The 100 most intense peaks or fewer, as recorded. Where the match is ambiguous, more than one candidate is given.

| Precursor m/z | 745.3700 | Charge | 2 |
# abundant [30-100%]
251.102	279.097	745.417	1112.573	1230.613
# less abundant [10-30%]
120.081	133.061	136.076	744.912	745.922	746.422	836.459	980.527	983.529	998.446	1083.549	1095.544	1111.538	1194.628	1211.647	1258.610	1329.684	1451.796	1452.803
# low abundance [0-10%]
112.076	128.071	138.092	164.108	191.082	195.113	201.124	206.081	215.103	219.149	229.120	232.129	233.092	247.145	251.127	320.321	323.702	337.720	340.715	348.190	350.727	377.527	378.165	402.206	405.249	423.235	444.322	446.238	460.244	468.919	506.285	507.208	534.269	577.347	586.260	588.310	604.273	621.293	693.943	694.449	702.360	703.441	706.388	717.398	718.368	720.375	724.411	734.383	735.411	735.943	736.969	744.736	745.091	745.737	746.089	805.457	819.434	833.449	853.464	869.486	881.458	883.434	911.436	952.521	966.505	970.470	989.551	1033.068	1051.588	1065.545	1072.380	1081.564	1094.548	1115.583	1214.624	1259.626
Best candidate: DYVEFTRSLFVN
Reliability: very high
Modified residues: none
Molecular formula: C69H100N16O21
Mass error: +0.4 ppm
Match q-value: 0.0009
Source protein: Spectrin alpha chain, non-erythrocytic 1 (SPTAN1, Q13813)
Location: 2461-2472
Protein's organism: Homo sapiens
Measured neutral mass: 1488.725 Da
Order not fixed by the main ion series: D1-Y2
Assignments: 120.081 = imm F; 133.061 = y1+; 136.076 = imm Y; 201.124 = SL internal; 215.103 = y2-NH3+; 219.149 = FV-CO internal; 229.120 = VE internal; 232.129 = y2+; 247.145 = FV internal; 251.102 = a2+; 279.097 = b2+; 348.190 = SLF internal; 378.165 = b3+; 507.208 = b4+; 534.269 = EFTR internal; 621.293 = b10-NH3++; 717.398 = y6-H2O+; 735.411 = y6+; 819.434 = y7-NH3+; 836.459 = y7+; 883.434 = a7+; 911.436 = b7+; 966.505 = y8-NH3+; 983.529 = y8+; 998.446 = b8+; 1083.549 = a9+; 1094.548 = y9-H2O+; 1095.544 = y9-NH3+; 1111.538 = b9+; 1112.573 = y9+; 1194.628 = y10-NH3+; 1211.647 = y10+; 1230.613 = a10+; 1258.610 = b10+

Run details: The sample was taken from Homo sapiens. Sample details: material: peripheral blood mononuclear cells; clinical group: acute myeloid leukemia; extract: HLA-bound peptides (immunoprecipitation). These are peptides measured without any protease digest. Fragmentation type: HCD.